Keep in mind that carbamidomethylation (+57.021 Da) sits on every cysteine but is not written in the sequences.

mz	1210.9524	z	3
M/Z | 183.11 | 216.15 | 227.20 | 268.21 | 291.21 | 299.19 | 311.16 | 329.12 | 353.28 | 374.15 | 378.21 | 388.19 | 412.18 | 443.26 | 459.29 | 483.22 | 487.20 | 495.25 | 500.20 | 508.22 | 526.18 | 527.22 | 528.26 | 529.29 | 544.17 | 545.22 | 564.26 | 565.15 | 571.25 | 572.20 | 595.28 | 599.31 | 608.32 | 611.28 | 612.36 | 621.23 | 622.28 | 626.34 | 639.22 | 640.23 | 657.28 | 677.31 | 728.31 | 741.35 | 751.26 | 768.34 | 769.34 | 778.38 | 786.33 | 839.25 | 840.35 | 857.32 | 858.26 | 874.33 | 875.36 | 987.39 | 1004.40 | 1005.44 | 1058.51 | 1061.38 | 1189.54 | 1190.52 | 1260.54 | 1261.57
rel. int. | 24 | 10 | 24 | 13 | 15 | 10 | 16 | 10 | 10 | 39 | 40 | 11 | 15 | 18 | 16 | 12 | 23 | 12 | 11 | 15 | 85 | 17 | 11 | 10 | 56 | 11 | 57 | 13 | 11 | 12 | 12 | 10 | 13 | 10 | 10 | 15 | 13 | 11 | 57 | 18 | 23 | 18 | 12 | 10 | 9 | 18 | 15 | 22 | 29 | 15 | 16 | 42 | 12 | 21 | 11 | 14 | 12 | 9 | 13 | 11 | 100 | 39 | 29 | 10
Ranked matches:
1. (ac)-ASQNTIEAFGPLLPEFLGGSADLAPSNLTLWSGSK [0.40]
Precursor neutral mass: 3629.835 Da
Explained peaks: 291.21 -> y3, 378.21 -> y4, 564.26 -> y5, 677.31 -> y6, 778.38 -> y7, 1189.54 -> y11, 595.28 -> y11^2, 1260.54 -> y12, 329.12 -> b3, 443.26 -> b4, 544.17 -> b5, 657.28 -> b6, 786.33 -> b7, 857.32 -> b8, 1004.40 -> b9, 1061.38 -> b10, 311.16 -> b3-H2O, 526.18 -> b5-H2O, 639.22 -> b6-H2O, 768.34 -> b7-H2O, 840.35 -> b8-NH3, 987.39 -> b9-NH3 or y9-H2O, 545.22 -> b5 iso1, 565.15 -> y5 iso1, 858.26 -> b8 iso1, 1190.52 -> y11 iso1, 1261.57 -> y12 iso1

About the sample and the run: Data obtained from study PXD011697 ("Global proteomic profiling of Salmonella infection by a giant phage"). Source species: Salmonella phage SPN3US. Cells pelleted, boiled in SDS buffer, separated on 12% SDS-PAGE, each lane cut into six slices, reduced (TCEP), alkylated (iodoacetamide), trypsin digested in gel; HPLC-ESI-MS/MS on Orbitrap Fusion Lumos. Proteins were digested with trypsin. MS used: Orbitrap Fusion Lumos. Fragment m/z values are accurate only to about 0.5.